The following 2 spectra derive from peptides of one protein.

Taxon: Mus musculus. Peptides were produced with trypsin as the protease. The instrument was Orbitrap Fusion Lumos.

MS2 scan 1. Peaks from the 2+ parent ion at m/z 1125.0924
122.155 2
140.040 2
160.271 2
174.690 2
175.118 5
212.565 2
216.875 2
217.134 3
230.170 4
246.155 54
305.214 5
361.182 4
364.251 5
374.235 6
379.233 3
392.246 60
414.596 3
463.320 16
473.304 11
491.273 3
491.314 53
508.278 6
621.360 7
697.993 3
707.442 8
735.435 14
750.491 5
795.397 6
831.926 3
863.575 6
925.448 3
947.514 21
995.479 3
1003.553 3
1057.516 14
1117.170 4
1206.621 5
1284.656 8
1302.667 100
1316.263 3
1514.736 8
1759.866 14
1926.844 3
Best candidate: (+304.21)-SVPFPDPPLAEISFSN(+0.98)AR
Est. probability: 99%
Runners-up: none in contention
Annotation: 1302.667: y12, 392.246: b1, 246.155: y2, 491.314: b2, 947.514: b6, 463.320: a2, 735.435: b4, 473.304: b2-H2O, 1514.736: y14, 707.442: a4, 1284.656: y12-H2O, 621.360: internal PPLAEI, 508.278: internal PPLAE, 795.397: y7, 175.118: y1, 305.214: intact tag, 364.251: a1, 361.182: y3, 379.233: internal PPLA, 995.479: y9

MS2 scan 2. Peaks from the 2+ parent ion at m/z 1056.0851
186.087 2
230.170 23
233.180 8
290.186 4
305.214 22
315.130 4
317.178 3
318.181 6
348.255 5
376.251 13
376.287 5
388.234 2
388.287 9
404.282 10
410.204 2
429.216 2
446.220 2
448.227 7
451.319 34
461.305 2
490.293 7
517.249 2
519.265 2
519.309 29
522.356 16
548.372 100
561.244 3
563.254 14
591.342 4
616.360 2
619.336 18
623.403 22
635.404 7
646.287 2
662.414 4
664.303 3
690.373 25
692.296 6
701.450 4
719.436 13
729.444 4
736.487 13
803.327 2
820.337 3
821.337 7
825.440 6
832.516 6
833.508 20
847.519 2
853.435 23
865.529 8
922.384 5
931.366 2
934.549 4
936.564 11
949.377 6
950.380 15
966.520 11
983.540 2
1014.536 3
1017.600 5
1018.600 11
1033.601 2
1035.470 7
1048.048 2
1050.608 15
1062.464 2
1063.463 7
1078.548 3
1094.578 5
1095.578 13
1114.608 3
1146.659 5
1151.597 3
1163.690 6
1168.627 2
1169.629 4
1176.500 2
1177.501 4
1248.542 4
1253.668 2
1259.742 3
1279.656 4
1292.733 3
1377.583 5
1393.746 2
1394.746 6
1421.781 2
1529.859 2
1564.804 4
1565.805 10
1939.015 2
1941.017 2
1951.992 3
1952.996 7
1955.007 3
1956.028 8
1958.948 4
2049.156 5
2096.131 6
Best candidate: (+304.21)-VDPIM(+15.99)SDVTPTSPK(+304.21)
Est. probability: 99%
Runners-up: none in contention
Annotation: 548.372: y2, 451.319: y1, 519.309: b2, 305.214: intact tag, 833.508: y5, 404.282: b1, 635.404: y3, 376.287: a1, 934.549: y6, 729.444: b4, 701.450: a4, 1078.548: b7, 1014.536: b7-CH4SO, 616.360: b3

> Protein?
Nascent polypeptide-associated complex subunit alpha, muscle-specific form (Naca, P70670).